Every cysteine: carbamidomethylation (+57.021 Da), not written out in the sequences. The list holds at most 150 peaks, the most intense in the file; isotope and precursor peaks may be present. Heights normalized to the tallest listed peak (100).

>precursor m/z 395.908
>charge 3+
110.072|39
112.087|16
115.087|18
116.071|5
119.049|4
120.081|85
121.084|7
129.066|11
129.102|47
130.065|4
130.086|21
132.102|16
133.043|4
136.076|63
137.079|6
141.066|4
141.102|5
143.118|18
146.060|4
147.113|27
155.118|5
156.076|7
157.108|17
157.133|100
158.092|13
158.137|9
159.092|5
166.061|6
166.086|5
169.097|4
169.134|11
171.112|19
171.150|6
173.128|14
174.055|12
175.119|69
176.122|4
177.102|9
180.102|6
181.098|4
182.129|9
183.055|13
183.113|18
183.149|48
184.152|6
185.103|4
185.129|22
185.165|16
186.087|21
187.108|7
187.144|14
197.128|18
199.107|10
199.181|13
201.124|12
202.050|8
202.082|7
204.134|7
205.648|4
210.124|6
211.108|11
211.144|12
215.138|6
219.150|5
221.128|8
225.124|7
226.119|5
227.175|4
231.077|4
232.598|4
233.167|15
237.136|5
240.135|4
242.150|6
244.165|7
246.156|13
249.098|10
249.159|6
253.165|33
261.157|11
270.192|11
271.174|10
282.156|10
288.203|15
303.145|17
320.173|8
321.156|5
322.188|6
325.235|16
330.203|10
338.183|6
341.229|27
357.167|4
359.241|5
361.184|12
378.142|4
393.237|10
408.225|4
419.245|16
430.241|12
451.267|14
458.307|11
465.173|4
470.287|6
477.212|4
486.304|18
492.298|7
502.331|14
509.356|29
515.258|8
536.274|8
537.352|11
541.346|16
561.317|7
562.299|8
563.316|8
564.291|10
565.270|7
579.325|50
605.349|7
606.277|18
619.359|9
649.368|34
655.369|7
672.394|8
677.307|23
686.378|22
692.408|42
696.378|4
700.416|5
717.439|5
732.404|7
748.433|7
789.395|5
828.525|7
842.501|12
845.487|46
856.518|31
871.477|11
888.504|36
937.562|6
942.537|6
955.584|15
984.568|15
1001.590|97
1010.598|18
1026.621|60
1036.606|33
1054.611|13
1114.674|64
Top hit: AIRPVYRPTI - confident, 99%
PTMs: none
Formula: C55H92N16O13
Calculated monoisotopic mass: 1184.7030 Da
Bonds covered: 8 of 9
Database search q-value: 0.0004
Fragment assignments: 157.133 (a2); 1001.590 (y8); 1114.674 (y9); 136.076 (imm(Y)); 1026.621 (a9); 845.487 (y7); 649.368 (y5); 1036.606 (b9-H2O); 856.518 (b7); 509.356 (a5); 341.229 (b3); 185.129 (b2); 486.304 (y4); 132.102 (y1); 112.087 (imm(R-NH3)); 984.568 (y8-NH3); 1054.611 (b9); 537.352 (b5); 330.203 (y3); 158.137 (a2 M+1); 748.433 (y6); 492.298 (y8-H2O++); 828.525 (a7); 137.079 (imm(Y) M+1); 215.138 (y2-H2O); 700.416 (b6)

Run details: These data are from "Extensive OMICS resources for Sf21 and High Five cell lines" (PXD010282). Species listed for the study: Spodoptera frugiperda and Trichoplusia ni. Sample details: strain: Sf21; material: cells; extract: tryptic peptides, high pH reversed-phase prefractionated; method: MaxQuant Andromeda peak list, HCD FTMS. The protease here was trypsin. Note that fragments of known charge are reported as if singly charged.